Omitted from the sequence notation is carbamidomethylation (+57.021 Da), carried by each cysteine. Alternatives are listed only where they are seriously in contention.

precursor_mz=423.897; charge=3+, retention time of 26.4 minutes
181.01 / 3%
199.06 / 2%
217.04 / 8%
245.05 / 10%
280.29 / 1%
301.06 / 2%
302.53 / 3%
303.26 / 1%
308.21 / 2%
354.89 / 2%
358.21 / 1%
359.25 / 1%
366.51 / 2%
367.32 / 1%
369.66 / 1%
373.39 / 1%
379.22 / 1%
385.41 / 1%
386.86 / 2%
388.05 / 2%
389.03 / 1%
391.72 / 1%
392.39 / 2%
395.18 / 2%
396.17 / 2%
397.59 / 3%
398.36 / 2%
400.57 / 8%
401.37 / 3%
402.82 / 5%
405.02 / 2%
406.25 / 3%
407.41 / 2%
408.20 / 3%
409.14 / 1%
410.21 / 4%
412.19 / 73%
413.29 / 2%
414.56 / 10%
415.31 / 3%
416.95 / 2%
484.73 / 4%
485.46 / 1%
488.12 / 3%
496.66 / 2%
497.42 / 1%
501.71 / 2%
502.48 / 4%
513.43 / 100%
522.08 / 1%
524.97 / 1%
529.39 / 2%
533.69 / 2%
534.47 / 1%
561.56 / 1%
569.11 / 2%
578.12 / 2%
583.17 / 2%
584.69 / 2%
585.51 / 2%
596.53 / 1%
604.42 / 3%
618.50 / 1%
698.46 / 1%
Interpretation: DEGEGLRVIGPK - probable
Modified residues: none
Chemical formula: C54H92N16O19
Matched intensity: 38%
Bond coverage: 4 of 11
Organism: Bacillus subtilis
Assigned peaks: 245.05: b2 | 414.56: y4 | 488.12: b5 | 513.43: y5

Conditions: The sample derives from Bacillus subtilis subsp. subtilis str. 168. Peptides were generated by digestion with trypsin. The peptide ions were fragmented by CID. Low-resolution MS/MS; allow 0.5 m/z on fragment masses.